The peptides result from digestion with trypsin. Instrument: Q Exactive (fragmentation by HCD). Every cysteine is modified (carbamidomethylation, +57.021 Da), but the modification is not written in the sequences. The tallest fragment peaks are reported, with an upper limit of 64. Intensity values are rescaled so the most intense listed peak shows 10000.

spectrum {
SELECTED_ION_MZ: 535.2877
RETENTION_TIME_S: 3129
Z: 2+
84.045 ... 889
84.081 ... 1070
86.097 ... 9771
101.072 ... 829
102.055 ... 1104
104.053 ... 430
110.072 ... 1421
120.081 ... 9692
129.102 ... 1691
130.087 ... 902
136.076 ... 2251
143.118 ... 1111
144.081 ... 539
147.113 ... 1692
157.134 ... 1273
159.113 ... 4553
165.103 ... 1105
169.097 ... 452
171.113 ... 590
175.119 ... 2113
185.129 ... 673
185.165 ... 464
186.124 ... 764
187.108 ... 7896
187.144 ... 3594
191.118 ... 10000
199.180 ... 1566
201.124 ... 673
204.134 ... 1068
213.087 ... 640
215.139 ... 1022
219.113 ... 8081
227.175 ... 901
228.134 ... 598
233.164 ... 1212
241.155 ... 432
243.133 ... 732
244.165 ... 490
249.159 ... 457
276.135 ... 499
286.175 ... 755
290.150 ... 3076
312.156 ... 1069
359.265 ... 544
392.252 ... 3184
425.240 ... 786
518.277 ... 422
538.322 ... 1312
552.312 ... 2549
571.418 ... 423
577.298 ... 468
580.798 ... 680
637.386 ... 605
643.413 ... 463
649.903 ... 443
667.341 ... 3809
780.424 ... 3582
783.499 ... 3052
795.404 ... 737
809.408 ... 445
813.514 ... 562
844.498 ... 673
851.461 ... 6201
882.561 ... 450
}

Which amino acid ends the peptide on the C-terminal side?
R, that is, arginine.

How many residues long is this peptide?
The peptide is 9 residues long.

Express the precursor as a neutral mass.
1068.561 Da [(m/z − 1.00728) × 2].

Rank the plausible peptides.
{"AFALDTYLR": "confident, 99%"}

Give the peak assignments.
86.097 -> Imm-L/I; 120.081 -> Imm-F; 136.076 -> Imm-Y; 157.134 -> int(AL-28); 175.119 -> y1; 185.129 -> int(AL); 191.118 -> a2; 219.113 -> b2; 290.150 -> b3; 552.312 -> y4; 667.341 -> y5; 780.424 -> y6; 851.461 -> y7